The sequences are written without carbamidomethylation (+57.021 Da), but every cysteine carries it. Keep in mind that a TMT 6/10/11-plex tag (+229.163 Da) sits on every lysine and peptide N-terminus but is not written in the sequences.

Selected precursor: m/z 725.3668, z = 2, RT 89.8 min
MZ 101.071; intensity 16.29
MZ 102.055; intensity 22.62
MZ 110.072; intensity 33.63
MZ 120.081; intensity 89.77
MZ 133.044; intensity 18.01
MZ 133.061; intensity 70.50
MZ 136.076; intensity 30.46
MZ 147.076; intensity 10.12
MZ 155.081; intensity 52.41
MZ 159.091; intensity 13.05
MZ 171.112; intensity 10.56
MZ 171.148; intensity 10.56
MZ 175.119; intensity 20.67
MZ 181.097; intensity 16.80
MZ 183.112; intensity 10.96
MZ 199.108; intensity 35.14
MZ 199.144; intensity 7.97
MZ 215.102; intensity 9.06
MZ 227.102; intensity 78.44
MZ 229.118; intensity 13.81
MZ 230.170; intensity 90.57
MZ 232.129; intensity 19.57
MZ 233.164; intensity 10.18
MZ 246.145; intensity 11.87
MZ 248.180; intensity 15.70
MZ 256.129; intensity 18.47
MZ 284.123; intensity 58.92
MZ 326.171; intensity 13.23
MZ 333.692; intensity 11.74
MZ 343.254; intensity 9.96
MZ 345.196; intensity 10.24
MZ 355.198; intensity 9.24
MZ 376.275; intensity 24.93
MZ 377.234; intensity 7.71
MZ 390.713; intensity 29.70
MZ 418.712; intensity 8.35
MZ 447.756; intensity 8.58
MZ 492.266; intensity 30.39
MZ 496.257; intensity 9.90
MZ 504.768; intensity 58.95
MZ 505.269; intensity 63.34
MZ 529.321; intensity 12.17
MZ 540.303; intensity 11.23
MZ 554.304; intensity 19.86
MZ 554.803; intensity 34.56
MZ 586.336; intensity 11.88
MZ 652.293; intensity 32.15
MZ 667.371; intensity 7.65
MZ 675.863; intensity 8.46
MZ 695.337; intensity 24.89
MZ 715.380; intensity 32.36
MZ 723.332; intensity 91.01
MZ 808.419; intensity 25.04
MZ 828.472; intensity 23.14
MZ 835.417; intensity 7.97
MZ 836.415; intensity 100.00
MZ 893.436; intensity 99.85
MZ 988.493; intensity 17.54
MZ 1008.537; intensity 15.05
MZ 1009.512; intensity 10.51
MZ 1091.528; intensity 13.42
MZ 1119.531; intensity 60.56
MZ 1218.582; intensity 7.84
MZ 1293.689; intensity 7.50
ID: FDCALGPEVVN 99%
Modifications: only the fixed ones
Elemental formula: C61[13C]4H101N14[15N]O20S
Intensity explained: 49%
Backbone bonds with an ion: 9 of 10
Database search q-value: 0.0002
Protein match: Polymeric immunoglobulin receptor (PIGR, A0A9L0T780)
Residues: 356-366
Taxon: Equus caballus
Residues the ladder does not order: P7-E8
Peak annotations: [(836.415, "b5+"), (893.436, "b6+"), (723.332, "b4+"), (230.170, "intact tag"), (120.081, "imm. F"), (133.061, "y1+"), (1119.531, "b8+"), (284.123, "internal-GPE"), (652.293, "b3+"), (492.266, "b2+"), (808.419, "a5+"), (695.337, "a4+"), (102.055, "imm. E"), (232.129, "y2+"), (133.044, "imm. C(cam)"), (326.171, "internal-PEV"), (215.102, "y2-NH3+"), (377.234, "b1+")]

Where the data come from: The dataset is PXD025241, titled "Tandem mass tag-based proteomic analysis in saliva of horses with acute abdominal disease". Sample organism: Equus caballus. The sample: material: saliva; mixed conditions: acute abdominal disease and healthy horses with pooled internal standard. Digestion of the proteins employed trypsin. Data were collected on Q Exactive Plus.